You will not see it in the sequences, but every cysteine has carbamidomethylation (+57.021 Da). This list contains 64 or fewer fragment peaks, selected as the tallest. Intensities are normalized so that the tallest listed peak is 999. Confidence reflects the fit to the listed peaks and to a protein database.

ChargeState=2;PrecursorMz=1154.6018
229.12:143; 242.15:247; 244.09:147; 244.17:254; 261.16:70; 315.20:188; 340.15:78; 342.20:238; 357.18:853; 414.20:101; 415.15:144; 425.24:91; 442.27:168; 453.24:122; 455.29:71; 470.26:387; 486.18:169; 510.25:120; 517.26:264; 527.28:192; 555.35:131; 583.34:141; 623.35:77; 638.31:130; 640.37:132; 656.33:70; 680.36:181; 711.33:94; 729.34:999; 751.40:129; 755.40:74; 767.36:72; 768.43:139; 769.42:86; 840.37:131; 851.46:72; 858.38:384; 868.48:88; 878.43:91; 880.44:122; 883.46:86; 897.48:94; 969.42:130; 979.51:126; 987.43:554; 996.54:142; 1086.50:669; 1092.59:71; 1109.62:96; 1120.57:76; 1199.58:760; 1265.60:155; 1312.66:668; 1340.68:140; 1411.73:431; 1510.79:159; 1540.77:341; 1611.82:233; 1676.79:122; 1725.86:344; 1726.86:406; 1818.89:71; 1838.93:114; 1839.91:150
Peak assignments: y2 (244.17) | y3 (315.20) | y5 (517.26) | y7 (729.34) | y8 (858.38) | y9 (987.43) | y10 (1086.50) | y11 (1199.58) | y12 (1312.66) | y13 (1411.73) | y14 (1540.77) | y15 (1611.82) | y16 (1725.86) | y17 (1838.93) | b2 (242.15) | b3 (357.18) | b4 (470.26) | b5 (583.34) | b7 (768.43) | b8 (897.48) | b9 (996.54) | b10 (1109.62) | y7-H2O (711.33) | y8-H2O (840.37) | y9-H2O (969.42) | b3-NH3 (340.15) | b4-NH3 (453.24) | b6-NH3 (680.36) | b7-NH3 (751.40) | b8-NH3 (880.44) | b9-NH3 (979.51) | b10-NH3 (1092.59) | a4 (442.27) | a5 (555.35) | internal DL (229.12) | internal QD (244.09) | internal DLL (342.20) | internal NAEV (414.20) | internal PDSD (415.15) | internal EVIL (455.29) | internal PDSDA (486.18) | y16 iso1 (1726.86)
Sequences that fit:
1) LQDLLNAEVILVEEPDSDAPK, probability 0.99
Modifications: none
Calculated mass: 2307.1846 Da
Matched intensity: 83%
Protein: Phosphoglycerate kinase (pgk, P62410)
Location: 85-105
Organism: Bdellovibrio bacteriovorus
Measured neutral mass: 2307.189 Da
Order not fixed by the main ion series: L1-Q2, P15-D16, S17-D18, P20-K21

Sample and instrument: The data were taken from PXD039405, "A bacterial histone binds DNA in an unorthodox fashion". Conditions of this sample: organism: Bdellovibrio bacteriovorus; material: cells; extract: whole cell extract; method: Q Exactive, HCD, 120 min gradient. Protein digestion was performed with trypsin. The data were collected using HCD fragmentation.